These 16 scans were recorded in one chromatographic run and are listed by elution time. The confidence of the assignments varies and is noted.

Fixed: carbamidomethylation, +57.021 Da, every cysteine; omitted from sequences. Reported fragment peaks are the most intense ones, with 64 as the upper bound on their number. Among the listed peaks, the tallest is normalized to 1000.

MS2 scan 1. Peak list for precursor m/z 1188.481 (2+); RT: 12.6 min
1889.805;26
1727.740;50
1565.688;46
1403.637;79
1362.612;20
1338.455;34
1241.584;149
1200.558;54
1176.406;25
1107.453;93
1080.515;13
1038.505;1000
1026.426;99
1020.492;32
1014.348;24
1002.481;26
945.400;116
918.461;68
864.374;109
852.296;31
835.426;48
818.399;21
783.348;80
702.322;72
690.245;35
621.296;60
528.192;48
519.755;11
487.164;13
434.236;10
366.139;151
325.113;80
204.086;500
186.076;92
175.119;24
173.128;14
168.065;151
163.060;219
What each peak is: 175.119 is y1; 434.236 is y4; 173.128 is a2; 168.065 is HexNAc-2H2O oxonium; 186.076 is HexNAc-H2O oxonium; 204.086 is HexNAc oxonium; 366.139 is HexHexNAc oxonium; 519.755 is Y1++; 528.192 is Hex2HexNAc oxonium; 621.296 is Y2++; 702.322 is Y3++; 783.348 is Y4++; 835.426 is Y0; 864.374 is Y5++; 1038.505 is Y1; 1241.584 is Y2; 1403.637 is Y3; 1565.688 is Y4; 1727.740 is Y5
Match: SLSN[Glycan:HexNAc2Hex7]STAR
Posterior probability: 0.90
Molecular formula: C90H154N14O59
Backbone bonds with an ion: 2 of 7
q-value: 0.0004

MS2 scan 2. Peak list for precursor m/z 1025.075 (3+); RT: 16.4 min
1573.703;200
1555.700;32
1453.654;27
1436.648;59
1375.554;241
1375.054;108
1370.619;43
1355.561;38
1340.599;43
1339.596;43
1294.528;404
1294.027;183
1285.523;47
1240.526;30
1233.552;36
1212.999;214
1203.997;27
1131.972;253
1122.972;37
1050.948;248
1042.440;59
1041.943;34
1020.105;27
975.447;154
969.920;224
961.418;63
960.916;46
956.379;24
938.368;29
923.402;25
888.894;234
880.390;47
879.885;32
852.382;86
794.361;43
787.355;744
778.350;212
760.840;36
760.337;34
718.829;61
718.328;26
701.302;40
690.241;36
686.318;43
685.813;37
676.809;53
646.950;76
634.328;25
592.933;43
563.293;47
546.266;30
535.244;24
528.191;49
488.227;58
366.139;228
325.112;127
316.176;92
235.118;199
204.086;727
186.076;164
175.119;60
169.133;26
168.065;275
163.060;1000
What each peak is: 175.119 is y1; 563.293 is y4; 634.328 is y5; 794.361 is y6; 923.402 is y7; 235.118 is b2; 546.266 is y4-NH3; 316.176 is b3-H2O; 168.065 is HexNAc-2H2O oxonium; 186.076 is HexNAc-H2O oxonium; 204.086 is HexNAc oxonium; 366.139 is HexHexNAc oxonium; 528.191 is Hex2HexNAc oxonium; 592.933 is Y2+++; 646.950 is Y3+++; 685.813 is Y0++; 787.355 is Y1++; 888.894 is Y2++; 969.920 is Y3++; 1050.948 is Y4++; 1131.972 is Y5++; 1370.619 is Y0; 1573.703 is Y1; 686.318 is Y0++ 13C
Match: HPVNECAPYQR with an N-glycan of about 1703 Da, composition not settled
Posterior probability: 0.90

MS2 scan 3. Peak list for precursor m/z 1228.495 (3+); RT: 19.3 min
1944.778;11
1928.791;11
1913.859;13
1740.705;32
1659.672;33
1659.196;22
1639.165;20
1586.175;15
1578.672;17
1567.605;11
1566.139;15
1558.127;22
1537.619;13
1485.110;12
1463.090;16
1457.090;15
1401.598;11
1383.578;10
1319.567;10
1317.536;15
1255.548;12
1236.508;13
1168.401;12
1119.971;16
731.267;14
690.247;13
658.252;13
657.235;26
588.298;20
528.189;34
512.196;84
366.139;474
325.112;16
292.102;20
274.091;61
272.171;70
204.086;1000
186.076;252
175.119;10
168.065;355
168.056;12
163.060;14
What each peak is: no assignments
Match: unknown

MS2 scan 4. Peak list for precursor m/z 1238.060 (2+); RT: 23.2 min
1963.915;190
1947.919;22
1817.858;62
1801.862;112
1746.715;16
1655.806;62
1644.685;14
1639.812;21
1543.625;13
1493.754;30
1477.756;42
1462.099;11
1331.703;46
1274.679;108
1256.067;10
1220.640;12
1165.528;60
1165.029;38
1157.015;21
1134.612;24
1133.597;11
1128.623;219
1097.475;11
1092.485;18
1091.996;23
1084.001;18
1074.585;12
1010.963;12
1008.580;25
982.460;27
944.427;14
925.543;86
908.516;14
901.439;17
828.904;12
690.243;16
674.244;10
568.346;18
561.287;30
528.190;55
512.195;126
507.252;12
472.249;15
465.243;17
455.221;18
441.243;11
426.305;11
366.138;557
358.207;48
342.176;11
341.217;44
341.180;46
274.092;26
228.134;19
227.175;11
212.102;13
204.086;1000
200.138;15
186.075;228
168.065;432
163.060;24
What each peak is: 358.207 is y3; 472.249 is y4; 227.175 is b2; 341.217 is b3; 568.346 is b5; 341.180 is y3-NH3; 455.221 is y4-NH3; 168.065 is HexNAc-2H2O oxonium; 186.075 is HexNAc-H2O oxonium; 204.086 is HexNAc oxonium; 366.138 is HexHexNAc oxonium; 512.195 is HexHexNAcFuc oxonium; 528.190 is Hex2HexNAc oxonium; 925.543 is Y0; 1128.623 is Y1; 1274.679 is Y1+Fuc; 1331.703 is Y2; 1477.756 is Y2+Fuc; 1493.754 is Y3; 1655.806 is Y4; 1817.858 is Y5; 200.138 is int. LN-CO; 212.102 is int. NP; 228.134 is int. LN; 342.176 is int. NIN
Match: LLNINPNK carrying about 1550 Da of N-glycan of unsettled composition
Posterior probability: 0.90

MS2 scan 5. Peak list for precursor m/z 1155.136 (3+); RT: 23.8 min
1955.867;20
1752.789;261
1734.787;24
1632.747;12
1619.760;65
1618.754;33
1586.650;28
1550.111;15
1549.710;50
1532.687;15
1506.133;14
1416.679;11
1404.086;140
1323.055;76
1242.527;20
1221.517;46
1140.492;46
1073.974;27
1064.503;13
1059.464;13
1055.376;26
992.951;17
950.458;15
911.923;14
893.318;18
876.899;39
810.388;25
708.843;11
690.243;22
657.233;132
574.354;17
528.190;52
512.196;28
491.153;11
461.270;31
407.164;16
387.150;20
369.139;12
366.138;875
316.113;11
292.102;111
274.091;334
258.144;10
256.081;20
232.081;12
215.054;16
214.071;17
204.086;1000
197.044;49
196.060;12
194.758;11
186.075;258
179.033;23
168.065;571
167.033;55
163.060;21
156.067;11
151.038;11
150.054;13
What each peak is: 461.270 is y4; 574.354 is y5; 950.458 is y8; 1064.503 is y9; 316.113 is b3; 387.150 is b4; 258.144 is y2-NH3; 369.139 is b4-H2O; 168.065 is HexNAc-2H2O oxonium; 186.075 is HexNAc-H2O oxonium; 204.086 is HexNAc oxonium; 274.091 is NeuAc-H2O oxonium; 292.102 is NeuAc oxonium; 366.138 is HexHexNAc oxonium; 528.190 is Hex2HexNAc oxonium; 657.233 is HexHexNAcNeuAc oxonium; 876.899 is Y1++; 1059.464 is Y3++; 1140.492 is Y4++; 1221.517 is Y5++; 1549.710 is Y0; 1752.789 is Y1; 1955.867 is Y2; 491.153 is int. NCTD
Match: EDAAVNCTDISVQK with an N-glycan of about 1914 Da, composition not settled
Posterior probability: 0.90

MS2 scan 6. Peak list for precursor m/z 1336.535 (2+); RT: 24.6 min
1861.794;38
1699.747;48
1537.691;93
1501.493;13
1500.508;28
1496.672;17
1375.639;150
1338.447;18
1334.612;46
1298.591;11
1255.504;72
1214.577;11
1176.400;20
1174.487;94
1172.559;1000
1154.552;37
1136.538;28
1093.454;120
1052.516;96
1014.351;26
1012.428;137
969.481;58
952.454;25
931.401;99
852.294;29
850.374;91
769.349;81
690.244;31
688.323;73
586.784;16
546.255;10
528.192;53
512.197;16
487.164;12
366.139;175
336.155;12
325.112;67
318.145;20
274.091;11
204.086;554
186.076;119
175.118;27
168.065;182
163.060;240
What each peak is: 175.118 is y1; 336.155 is b3; 318.145 is b3-H2O; 546.255 is b5-NH3; 168.065 is HexNAc-2H2O oxonium; 186.076 is HexNAc-H2O oxonium; 204.086 is HexNAc oxonium; 366.139 is HexHexNAc oxonium; 528.192 is Hex2HexNAc oxonium; 586.784 is Y1++; 688.323 is Y2++; 769.349 is Y3++; 850.374 is Y4++; 931.401 is Y5++; 969.481 is Y0; 1172.559 is Y1; 1375.639 is Y2; 1537.691 is Y3; 1699.747 is Y4; 1861.794 is Y5
Match: STFINMTR with an N-glycan of about 1703 Da, composition not settled
Posterior probability: 0.90

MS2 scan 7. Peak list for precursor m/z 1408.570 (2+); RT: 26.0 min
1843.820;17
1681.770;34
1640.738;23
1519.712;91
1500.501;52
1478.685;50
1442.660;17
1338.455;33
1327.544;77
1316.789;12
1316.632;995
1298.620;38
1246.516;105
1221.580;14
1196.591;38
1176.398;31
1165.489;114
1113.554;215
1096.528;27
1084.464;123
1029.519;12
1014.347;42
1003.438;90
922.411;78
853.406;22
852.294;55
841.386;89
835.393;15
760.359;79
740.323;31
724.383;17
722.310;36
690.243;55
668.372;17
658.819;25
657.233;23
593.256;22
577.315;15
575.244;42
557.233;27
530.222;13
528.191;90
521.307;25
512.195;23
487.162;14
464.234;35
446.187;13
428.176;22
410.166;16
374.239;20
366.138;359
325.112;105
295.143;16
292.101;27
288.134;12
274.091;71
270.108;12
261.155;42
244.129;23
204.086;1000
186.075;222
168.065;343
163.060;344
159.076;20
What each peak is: 261.155 is y2; 374.239 is y3; 521.307 is y4; 668.372 is y5; 159.076 is b2; 446.187 is b5; 593.256 is b6; 740.323 is b7; 853.406 is b8; 244.129 is y2-NH3; 270.108 is b3-H2O; 428.176 is b5-H2O; 575.244 is b6-H2O; 722.310 is b7-H2O; 835.393 is b8-H2O; 168.065 is HexNAc-2H2O oxonium; 186.075 is HexNAc-H2O oxonium; 204.086 is HexNAc oxonium; 366.138 is HexHexNAc oxonium; 528.191 is Hex2HexNAc oxonium; 658.819 is Y1++; 760.359 is Y2++; 841.386 is Y3++; 922.411 is Y4++; 1003.438 is Y5++; 1113.554 is Y0; 1316.632 is Y1; 1519.712 is Y2; 1681.770 is Y3; 1843.820 is Y4; 295.143 is int. FF
Match: SAEGTFFINK carrying about 1703 Da of N-glycan of unsettled composition
Posterior probability: 0.90

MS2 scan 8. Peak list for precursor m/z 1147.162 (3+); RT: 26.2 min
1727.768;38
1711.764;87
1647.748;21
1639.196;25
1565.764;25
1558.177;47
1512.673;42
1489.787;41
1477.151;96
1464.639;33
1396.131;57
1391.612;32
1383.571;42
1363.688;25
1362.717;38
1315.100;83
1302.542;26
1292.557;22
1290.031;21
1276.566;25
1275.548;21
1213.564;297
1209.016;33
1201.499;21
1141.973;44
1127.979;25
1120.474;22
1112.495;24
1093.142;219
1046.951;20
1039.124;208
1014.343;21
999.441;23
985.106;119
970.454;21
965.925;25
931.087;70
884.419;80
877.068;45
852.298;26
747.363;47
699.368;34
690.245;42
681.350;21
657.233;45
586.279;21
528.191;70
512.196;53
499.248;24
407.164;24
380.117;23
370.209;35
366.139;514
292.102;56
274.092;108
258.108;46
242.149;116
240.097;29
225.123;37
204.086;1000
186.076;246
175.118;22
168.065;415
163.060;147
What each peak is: 175.118 is y1; 681.350 is y6; 242.149 is b2; 370.209 is b3; 499.248 is b4; 586.279 is b5; 699.368 is b6; 1292.557 is y12-NH3; 1046.951 is y20-NH3++; 225.123 is b2-NH3; 168.065 is HexNAc-2H2O oxonium; 186.076 is HexNAc-H2O oxonium; 204.086 is HexNAc oxonium; 366.139 is HexHexNAc oxonium; 528.191 is Hex2HexNAc oxonium; 877.068 is Y2+++; 931.087 is Y3+++; 985.106 is Y4+++; 1039.124 is Y5+++; 1213.564 is Y1++; 1315.100 is Y2++; 1396.131 is Y3++; 1477.151 is Y4++; 1558.177 is Y5++; 240.097 is int. QE-H2O; 258.108 is int. QE
Match: IQQESLGSAPLMGDDHPNASR plus an N-glycan near 1216 Da; its composition is open
Posterior probability: 0.90

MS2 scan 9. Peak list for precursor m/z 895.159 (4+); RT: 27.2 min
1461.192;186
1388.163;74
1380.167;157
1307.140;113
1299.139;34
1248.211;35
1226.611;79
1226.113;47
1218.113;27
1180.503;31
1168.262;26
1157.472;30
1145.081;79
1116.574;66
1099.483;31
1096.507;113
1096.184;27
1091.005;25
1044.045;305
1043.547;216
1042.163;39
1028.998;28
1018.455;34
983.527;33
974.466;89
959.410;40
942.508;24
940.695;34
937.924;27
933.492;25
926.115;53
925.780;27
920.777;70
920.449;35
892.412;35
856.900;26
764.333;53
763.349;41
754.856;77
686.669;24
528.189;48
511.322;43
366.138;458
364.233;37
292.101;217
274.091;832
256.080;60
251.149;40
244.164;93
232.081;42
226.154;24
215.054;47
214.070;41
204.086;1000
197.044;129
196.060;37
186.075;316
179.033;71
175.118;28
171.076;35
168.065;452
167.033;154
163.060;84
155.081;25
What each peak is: 244.164 is y2; 511.322 is y5; 251.149 is b2; 364.233 is b3; 226.154 is y2-H2O; 168.065 is HexNAc-2H2O oxonium; 186.075 is HexNAc-H2O oxonium; 204.086 is HexNAc oxonium; 274.091 is NeuAc-H2O oxonium; 292.101 is NeuAc oxonium; 366.138 is HexHexNAc oxonium; 528.189 is Hex2HexNAc oxonium; 925.780 is Y5+++; 1043.547 is Y1++; 1116.574 is Y1+Fuc++; 1145.081 is Y2++; 1218.113 is Y2+Fuc++; 1226.113 is Y3++; 1307.140 is Y4++; 1388.163 is Y5++; 155.081 is int. GP; 926.115 is Y5+++ 13C; 1044.045 is Y1++ 13C; 1226.611 is Y3++ 13C
Match: LHINHNN[Glycan:HexNAc3Hex4Fuc1NeuAc1]LTESVGPLPK
Posterior probability: 0.90
Molecular formula: C148H241N29O72
Backbone bonds with an ion: 4 of 16
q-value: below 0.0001

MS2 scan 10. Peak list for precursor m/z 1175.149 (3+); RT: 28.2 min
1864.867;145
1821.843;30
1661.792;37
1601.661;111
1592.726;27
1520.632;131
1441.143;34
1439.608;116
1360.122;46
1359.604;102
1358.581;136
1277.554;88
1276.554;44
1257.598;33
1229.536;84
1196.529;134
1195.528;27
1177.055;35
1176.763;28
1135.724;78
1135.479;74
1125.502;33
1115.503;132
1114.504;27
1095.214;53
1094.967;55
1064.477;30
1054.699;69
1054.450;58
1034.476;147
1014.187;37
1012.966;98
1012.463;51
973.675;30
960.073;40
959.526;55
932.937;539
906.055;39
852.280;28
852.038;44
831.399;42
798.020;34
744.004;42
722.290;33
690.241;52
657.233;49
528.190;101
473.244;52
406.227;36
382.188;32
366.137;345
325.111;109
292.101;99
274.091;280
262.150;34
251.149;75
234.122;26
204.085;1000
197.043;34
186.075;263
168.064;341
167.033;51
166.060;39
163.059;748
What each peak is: no assignments
Match: no reliable match

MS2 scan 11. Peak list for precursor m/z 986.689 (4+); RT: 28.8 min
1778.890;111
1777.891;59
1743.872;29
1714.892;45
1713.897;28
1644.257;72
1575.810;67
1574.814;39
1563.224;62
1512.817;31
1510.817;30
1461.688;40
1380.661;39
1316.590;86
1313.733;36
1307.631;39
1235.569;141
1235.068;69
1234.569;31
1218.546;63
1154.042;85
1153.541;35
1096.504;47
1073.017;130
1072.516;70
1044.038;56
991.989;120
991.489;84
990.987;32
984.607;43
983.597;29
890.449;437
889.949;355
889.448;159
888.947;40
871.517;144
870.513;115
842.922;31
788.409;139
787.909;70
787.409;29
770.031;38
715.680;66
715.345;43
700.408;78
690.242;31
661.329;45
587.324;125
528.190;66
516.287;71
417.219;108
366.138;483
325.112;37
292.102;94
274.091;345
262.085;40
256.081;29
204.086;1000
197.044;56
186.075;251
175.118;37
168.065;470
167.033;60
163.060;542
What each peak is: no assignments
Match: not identified

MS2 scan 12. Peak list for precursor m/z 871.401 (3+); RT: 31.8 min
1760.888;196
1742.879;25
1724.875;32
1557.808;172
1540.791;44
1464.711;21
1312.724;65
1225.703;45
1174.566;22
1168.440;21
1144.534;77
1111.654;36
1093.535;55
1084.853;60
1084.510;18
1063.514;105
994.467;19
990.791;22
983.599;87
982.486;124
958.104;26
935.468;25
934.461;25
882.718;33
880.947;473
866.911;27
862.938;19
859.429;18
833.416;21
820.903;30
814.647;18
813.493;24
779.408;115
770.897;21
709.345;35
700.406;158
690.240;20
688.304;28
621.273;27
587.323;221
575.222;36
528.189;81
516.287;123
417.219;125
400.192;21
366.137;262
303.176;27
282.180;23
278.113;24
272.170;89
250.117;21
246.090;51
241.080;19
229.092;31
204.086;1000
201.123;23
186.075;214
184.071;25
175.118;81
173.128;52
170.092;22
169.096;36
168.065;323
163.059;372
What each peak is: 175.118 is y1; 303.176 is y2; 417.219 is y3; 516.287 is y4; 587.323 is y5; 700.406 is y6; 813.493 is y7; 983.599 is y9; 1111.654 is y10; 1225.703 is y11; 1312.724 is y12; 246.090 is b2; 575.222 is b5; 688.304 is b6; 400.192 is y3-NH3; 168.065 is HexNAc-2H2O oxonium; 186.075 is HexNAc-H2O oxonium; 204.086 is HexNAc oxonium; 366.137 is HexHexNAc oxonium; 528.189 is Hex2HexNAc oxonium; 709.345 is Y3+++; 779.408 is Y0++; 880.947 is Y1++; 982.486 is Y2++; 1063.514 is Y3++; 1144.534 is Y4++; 1557.808 is Y0; 1760.888 is Y1
Match: N[Glycan:HexNAc2Hex4]MSNQLGLLAVNQR
Posterior probability: 0.90
Molecular formula: C104H178N24O51S
Backbone bonds with an ion: 12 of 13
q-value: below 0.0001

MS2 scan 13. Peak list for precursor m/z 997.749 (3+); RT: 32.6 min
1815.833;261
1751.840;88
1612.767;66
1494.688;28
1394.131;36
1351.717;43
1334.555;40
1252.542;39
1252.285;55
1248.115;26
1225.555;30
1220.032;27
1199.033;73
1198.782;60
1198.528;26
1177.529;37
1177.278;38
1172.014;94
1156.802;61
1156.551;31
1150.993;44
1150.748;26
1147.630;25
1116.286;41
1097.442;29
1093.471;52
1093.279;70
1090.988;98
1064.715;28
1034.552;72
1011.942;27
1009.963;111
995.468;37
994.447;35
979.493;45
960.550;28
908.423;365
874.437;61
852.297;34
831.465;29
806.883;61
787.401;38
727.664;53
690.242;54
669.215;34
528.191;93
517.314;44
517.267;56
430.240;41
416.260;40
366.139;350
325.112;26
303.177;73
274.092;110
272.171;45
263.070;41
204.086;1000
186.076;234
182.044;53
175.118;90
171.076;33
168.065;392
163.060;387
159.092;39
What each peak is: 175.118 is y1; 303.177 is y2; 416.260 is y3; 831.465 is y7; 263.070 is b2; 669.215 is b6; 168.065 is HexNAc-2H2O oxonium; 186.076 is HexNAc-H2O oxonium; 204.086 is HexNAc oxonium; 366.139 is HexHexNAc oxonium; 528.191 is Hex2HexNAc oxonium; 727.664 is Y3+++; 806.883 is Y0++; 908.423 is Y1++; 1009.963 is Y2++; 1090.988 is Y3++; 1172.014 is Y4++; 1612.767 is Y0; 1815.833 is Y1
Match: DM[Oxidation]SDGFISNLTIQR carrying about 1378 Da of N-glycan of unsettled composition
Posterior probability: 0.90

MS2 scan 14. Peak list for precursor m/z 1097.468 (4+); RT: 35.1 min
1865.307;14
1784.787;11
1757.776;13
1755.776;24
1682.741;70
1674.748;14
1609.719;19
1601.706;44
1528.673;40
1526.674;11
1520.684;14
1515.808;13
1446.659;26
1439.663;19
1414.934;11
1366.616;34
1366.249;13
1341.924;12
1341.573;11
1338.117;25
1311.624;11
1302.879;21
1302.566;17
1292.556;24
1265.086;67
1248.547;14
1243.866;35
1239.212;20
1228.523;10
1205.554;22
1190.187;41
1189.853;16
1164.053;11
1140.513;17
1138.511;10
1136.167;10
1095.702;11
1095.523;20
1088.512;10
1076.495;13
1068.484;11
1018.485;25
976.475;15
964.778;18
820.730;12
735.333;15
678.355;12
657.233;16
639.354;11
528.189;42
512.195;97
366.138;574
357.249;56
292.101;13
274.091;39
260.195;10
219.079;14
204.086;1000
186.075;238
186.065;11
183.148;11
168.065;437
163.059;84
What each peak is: no assignments
Match: not identified

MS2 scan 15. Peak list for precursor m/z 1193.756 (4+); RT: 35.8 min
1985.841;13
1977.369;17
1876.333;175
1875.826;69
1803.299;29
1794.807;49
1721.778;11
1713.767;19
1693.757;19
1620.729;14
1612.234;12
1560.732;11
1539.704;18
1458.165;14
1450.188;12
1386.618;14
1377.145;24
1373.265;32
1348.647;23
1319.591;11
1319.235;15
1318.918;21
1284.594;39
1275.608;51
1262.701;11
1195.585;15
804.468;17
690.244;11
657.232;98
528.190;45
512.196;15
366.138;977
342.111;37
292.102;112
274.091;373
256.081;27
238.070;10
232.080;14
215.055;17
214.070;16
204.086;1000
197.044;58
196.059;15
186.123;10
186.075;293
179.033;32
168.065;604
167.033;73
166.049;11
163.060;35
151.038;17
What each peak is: no assignments
Match: unassigned

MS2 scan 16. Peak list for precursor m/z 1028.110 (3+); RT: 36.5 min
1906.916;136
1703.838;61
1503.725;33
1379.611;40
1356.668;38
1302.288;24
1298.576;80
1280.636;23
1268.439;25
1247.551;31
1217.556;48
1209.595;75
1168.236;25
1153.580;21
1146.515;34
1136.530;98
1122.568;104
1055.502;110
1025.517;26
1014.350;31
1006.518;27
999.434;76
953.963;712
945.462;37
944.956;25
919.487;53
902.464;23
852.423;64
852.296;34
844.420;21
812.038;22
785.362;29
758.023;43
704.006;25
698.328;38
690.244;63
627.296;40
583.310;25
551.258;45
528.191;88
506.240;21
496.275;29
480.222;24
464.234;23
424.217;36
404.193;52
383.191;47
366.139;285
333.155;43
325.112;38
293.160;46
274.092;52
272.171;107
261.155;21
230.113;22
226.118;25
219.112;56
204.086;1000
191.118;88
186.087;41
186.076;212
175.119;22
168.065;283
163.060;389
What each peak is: 261.155 is y2; 424.217 is y3; 919.487 is y8; 1006.518 is y9; 1153.580 is y10; 219.112 is b2; 404.193 is b4; 551.258 is b5; 698.328 is b6; 785.362 is b7; 1280.636 is b12; 902.464 is y8-NH3; 191.118 is a2; 168.065 is HexNAc-2H2O oxonium; 186.076 is HexNAc-H2O oxonium; 204.086 is HexNAc oxonium; 366.139 is HexHexNAc oxonium; 528.191 is Hex2HexNAc oxonium; 704.006 is Y2+++; 758.023 is Y3+++; 812.038 is Y4+++; 852.423 is Y0++; 953.963 is Y1++; 1055.502 is Y2++; 1136.530 is Y3++; 1217.556 is Y4++; 1298.576 is Y5++; 1703.838 is Y0; 1906.916 is Y1; 186.087 is int. GQ; 333.155 is int. FGQ; 383.191 is int. PGEV; 480.222 is int. FGQF; 496.275 is int. PGEVI
Match: AFGQFFSPGEVIYNK with an N-glycan of about 1378 Da, composition not settled
Posterior probability: 0.90

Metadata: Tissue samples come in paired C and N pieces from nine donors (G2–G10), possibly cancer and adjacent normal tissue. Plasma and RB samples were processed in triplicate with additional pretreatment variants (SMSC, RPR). Enzyme used for proteolysis: trypsin. Fragment ions were generated by HCD.